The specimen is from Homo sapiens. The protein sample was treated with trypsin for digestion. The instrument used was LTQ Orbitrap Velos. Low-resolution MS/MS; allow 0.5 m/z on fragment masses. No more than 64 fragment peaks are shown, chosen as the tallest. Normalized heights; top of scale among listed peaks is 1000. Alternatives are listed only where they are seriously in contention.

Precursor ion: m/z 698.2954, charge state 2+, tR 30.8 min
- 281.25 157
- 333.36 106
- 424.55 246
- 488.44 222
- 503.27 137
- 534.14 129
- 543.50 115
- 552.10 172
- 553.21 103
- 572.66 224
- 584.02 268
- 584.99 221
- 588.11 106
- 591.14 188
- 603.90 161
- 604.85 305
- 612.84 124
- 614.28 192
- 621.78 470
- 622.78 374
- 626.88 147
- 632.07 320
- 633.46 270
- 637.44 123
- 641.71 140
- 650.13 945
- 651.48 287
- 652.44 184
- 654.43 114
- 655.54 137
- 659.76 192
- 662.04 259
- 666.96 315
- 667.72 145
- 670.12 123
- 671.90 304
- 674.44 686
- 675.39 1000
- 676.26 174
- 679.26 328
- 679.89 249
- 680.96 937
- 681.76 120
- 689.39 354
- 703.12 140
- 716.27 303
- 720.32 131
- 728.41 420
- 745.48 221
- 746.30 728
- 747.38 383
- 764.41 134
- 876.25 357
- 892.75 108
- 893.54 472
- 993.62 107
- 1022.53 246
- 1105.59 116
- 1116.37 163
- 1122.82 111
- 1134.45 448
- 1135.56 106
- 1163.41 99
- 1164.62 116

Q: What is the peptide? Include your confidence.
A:
* DLC[Carbamidomethyl]NFNEQLEN | 98%

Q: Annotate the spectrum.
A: 503.27 y4 or b4; 614.28 y5-H2O; 632.07 y5; 650.13 b5; 689.39 precursor-H2O²⁺; 746.30 y6; 747.38 y6+i; 764.41 b6; 893.54 y7; 1116.37 b9-H2O; 1134.45 b9; 1135.56 b9+i

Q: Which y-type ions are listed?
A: y5, y6 and y7.